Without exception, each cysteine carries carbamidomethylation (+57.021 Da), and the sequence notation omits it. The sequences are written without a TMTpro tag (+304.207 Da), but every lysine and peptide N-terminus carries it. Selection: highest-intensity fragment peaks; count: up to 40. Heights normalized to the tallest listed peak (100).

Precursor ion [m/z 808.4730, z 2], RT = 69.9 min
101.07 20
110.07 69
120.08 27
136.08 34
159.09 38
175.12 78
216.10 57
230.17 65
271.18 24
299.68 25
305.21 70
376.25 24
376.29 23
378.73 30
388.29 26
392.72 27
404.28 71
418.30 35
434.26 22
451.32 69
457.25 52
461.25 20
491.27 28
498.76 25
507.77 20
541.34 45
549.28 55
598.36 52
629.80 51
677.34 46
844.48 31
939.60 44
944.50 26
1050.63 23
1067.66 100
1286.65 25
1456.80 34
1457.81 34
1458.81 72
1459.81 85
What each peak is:
y1 +R	175.12
y9	939.60
y10 +Q	1067.66
b1 +E	434.26
b2 +D	549.28
b3 +Q	677.34
b6 +PLG	944.50
y2-NH3	271.18
y5-H2O	541.34
y10-NH3	1050.63
immonium Q	101.07
cleaved tag	305.21
Matches:
1) EDQPLGIAVTLR (prob. 0.90)
Modifications: only the fixed ones | Error: +3.0 ppm | Backbone bonds with an ion: 5 of 11 | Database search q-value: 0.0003 | Source protein: Large ribosomal subunit protein uL5c (RPL5, O04603) | Residues: 136-147 | Organism: Arabidopsis thaliana | Measured neutral mass: 1614.931 Da

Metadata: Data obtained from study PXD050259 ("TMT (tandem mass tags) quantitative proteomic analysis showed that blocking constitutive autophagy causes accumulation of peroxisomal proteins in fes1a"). Organism of origin: Arabidopsis thaliana. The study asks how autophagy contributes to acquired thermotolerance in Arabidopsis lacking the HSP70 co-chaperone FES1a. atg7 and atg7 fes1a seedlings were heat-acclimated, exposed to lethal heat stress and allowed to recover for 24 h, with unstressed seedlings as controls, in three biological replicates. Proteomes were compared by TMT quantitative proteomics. The sample: material: seedlings; medium: MS solid medium. Protease for the digest: trypsin. MS/MS on Q Exactive HF, fragmentation by HCD.